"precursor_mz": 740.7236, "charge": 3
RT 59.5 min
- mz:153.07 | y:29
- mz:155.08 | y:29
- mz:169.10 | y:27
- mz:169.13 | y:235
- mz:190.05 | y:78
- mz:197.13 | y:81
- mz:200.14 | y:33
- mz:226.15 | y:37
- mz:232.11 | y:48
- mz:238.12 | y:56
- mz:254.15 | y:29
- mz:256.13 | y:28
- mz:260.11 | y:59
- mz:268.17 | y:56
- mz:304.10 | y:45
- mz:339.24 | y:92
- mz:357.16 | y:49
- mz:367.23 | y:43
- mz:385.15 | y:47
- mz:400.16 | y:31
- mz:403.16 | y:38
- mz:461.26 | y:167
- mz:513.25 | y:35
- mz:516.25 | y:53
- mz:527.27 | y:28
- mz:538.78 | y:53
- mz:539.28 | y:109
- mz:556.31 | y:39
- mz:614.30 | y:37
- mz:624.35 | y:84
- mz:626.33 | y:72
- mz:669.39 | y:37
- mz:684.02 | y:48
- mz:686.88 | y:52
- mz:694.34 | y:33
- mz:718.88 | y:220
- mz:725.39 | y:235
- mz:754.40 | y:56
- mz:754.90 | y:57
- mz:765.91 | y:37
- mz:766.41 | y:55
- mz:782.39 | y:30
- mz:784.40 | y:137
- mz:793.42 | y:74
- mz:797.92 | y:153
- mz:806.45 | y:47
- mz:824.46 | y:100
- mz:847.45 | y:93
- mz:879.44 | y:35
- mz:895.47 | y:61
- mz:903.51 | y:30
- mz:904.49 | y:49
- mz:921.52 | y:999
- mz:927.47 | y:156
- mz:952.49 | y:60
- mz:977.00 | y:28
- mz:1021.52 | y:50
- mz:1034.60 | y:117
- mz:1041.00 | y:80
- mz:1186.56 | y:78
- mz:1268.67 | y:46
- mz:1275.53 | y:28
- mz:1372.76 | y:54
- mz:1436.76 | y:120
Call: LGPVC[Carbamidomethyl]VSAPASM[Oxidation]LPVTSSRFK
ID confidence: almost certain, 99%
Formula: C97H162N26O29S2
Theoretical neutral mass: 2219.1442 Da
Cleavages seen: 13 of 20
Species: Homo sapiens
Neutral mass: 2219.149 Da
Order taken from the database: L1-G2, P9-A10, S11-M12, S17-K21
Peak assignments: 155.08 = GP internal; 169.10 = AP internal; 169.13 = PV-CO internal; 197.13 = PV internal; 232.11 = VC[Carbamidomethyl]-CO internal; 238.12 = SAP-H2O internal; 254.15 = GPV internal; 256.13 = SAP internal; 260.11 = VC[Carbamidomethyl] internal; 268.17 = b(3); 339.24 = a(4); 357.16 = PVC[Carbamidomethyl] internal; 367.23 = b(4); 403.16 = PASM[Oxidation] internal; 461.26 = y(8)++; 516.25 = PASM[Oxidation]L internal; 527.27 = b(5); 614.30 = PVC[Carbamidomethyl]VSA internal; 624.35 = y(5); 626.33 = b(6); 684.02 = y(19)+++; 686.88 = y(13)-CH4SO++; 718.88 = y(13)++; 725.39 = y(6); 754.40 = y(14)++; 754.90 = y(14)++ M+1; 765.91 = y(15)-CH4SO++; 784.40 = b(8); 797.92 = y(15)++; 806.45 = y(7)-H2O; 824.46 = y(7); 847.45 = y(16)++; 895.47 = y(17)-CH4SO++; 903.51 = y(8)-H2O; 904.49 = y(8)-NH3; 921.52 = y(8); 927.47 = y(17)++; 952.49 = b(10); 977.00 = y(18)++; 1021.52 = b(11)-H2O; 1034.60 = y(9); 1186.56 = b(12); 1268.67 = y(11); 1372.76 = y(13)-CH4SO; 1436.76 = y(13)

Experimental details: The sample was obtained from Homo sapiens. Recorded for this sample: strain: U2OS; treatment: untreated; time: 0 h; extract: His10-SUMO-2 conjugate purification (denaturing). The sample was digested using trypsin. MS2 fragmentation method: HCD.